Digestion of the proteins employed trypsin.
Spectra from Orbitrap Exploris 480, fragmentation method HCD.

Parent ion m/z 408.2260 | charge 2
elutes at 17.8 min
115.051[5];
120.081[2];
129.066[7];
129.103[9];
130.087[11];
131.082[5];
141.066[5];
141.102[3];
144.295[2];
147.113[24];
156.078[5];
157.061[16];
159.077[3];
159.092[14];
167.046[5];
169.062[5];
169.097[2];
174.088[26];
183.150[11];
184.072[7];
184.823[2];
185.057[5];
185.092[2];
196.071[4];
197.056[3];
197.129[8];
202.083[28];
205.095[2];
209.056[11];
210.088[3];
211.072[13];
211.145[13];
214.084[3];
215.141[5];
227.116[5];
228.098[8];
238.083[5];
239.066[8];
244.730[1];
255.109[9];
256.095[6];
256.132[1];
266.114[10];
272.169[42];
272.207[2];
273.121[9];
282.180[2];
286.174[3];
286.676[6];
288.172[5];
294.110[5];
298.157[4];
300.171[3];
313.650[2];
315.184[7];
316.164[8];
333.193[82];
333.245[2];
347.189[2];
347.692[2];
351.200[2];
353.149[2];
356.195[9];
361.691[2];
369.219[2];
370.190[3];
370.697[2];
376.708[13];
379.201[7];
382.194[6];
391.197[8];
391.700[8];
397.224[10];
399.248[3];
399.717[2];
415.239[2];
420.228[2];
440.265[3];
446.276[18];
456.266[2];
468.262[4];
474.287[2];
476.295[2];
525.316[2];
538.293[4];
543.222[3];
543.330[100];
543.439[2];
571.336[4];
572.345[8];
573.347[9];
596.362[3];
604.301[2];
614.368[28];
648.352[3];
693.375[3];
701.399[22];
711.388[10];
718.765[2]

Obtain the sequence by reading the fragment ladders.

The precursor m/z of 408.2260 at charge 2+ translates to a neutral mass of 814.437 Da.

The y series goes from the C-terminus, and its starting value is water plus a proton (19.018):
y1 147.113: +128.095 = K
y2 333.193: +186.080 = W
y3 446.276: +113.083 = L/I
y4 543.330: +97.054 = P
y5 614.368: +71.038 = A
y6 701.399: +87.031 = S
End of the y ladder to MH+: 114.05 = N

Start at 1.007 (a proton) and follow the b series from the N-terminus:
b2 202.083: +201.076 = a gap consistent with N + S
b3 273.121: +71.038 = A

Peptide match NSAPIWK; calc. mass 814.434 Da. The steps do not tell L from I, so the letters chosen there are not shown by the ladders.

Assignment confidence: 99%
Explained peaks: y1 = 147.11; y2 = 333.19; y3 = 446.28; y4 = 543.33; y4++ = 272.17; y5 = 614.37; y6 = 701.40; y6++ = 351.20; b2 = 202.08; b3 = 273.12; y1-H2O = 129.10; y1-NH3 = 130.09; y2-H2O = 315.18; y2-NH3 = 316.16; y4-H2O = 525.32; b2-H2O = 184.07; b2-NH3 = 185.06; b3-H2O = 255.11; b3-NH3 = 256.10; b4-NH3 = 353.15; a2 = 174.09; internal SA-CO = 131.08; internal SA-H2O = 141.07; internal AP-CO = 141.10; internal SA = 159.08; internal AP = 169.10; internal PI-CO = 183.15; internal PI = 211.15; internal SAP = 256.13; internal API = 282.18; internal IW = 300.17; internal PIW = 397.22; internal APIW = 468.26; imm W = 159.09